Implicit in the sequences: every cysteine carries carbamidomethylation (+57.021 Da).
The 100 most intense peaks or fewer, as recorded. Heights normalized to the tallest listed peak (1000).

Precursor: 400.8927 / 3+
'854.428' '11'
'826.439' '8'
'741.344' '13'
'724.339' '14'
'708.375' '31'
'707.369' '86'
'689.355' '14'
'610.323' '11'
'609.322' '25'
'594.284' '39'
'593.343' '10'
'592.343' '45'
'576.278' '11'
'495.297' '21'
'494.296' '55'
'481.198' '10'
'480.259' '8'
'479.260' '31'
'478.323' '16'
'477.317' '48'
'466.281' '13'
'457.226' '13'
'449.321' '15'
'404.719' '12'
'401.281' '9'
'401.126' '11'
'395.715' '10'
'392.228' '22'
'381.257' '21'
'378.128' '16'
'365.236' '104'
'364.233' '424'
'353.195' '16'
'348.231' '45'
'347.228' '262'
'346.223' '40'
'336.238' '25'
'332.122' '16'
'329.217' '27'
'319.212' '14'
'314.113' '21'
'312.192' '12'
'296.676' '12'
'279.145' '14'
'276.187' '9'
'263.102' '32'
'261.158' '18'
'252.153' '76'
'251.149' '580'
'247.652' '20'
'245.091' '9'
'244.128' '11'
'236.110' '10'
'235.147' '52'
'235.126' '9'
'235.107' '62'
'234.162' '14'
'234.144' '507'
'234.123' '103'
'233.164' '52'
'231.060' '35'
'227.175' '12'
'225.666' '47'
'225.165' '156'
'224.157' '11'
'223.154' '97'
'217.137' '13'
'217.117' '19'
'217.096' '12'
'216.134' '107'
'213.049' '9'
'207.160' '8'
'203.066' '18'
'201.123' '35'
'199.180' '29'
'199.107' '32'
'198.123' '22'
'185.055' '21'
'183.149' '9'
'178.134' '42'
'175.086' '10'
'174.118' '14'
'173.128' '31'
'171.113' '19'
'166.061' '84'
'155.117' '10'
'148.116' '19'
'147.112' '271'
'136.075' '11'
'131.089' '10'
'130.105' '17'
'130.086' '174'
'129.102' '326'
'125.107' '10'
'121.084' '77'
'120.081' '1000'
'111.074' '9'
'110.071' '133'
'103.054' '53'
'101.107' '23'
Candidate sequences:
1. LHLIDDFLSK (prob. 99%)
Monoisotopic mass: 1199.6550 Da; Precursor error: +1.0 ppm; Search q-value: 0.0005; Neutral mass: 1199.656 Da
Labelled peaks: 101.107 -> immonium K; 110.071 -> immonium H; 111.074 -> immonium H M+1; 120.081 -> immonium F; 121.084 -> immonium F M+1; 129.102 -> y1-H2O; 130.086 -> y1-NH3; 130.105 -> y1-H2O M+1; 131.089 -> y1-NH3 M+1; 147.112 -> y1; 148.116 -> y1 M+1; 173.128 -> LS-CO internal; 174.118 -> y3^2+; 199.180 -> LI-CO internal; 201.123 -> LS internal; 203.066 -> DD-CO internal; 216.134 -> y2-H2O; 217.117 -> y2-NH3; 217.137 -> y2-H2O M+1; 223.154 -> a2; 224.157 -> a2 M+1; 227.175 -> LI internal; 231.060 -> DD internal; 233.164 -> FL-CO internal; 234.144 -> y2; 235.107 -> DF-CO internal; 236.110 -> DF-CO internal M+1; 247.652 -> y4^2+; 251.149 -> b2; 252.153 -> b2 M+1; 261.158 -> FL internal; 263.102 -> DF internal; 296.676 -> b5^2+; 329.217 -> y3-H2O; 336.238 -> a3; 346.223 -> b3-H2O; 347.228 -> y3; 348.231 -> y3 M+1; 364.233 -> b3; 365.236 -> b3 M+1; 378.128 -> DDF internal; 449.321 -> a4; 457.226 -> LIDD internal; 477.317 -> b4; 478.323 -> b4 M+1; 479.260 -> HLID internal; 480.259 -> HLID internal M+1; 494.296 -> y4; 495.297 -> y4 M+1; 592.343 -> b5; 593.343 -> b5 M+1; 609.322 -> y5; 610.323 -> y5 M+1; 689.355 -> b6-H2O; 707.369 -> b6; 708.375 -> b6 M+1

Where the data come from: Protease used: trypsin. Mass spectrometer: Q Exactive. Fragmentation method: HCD.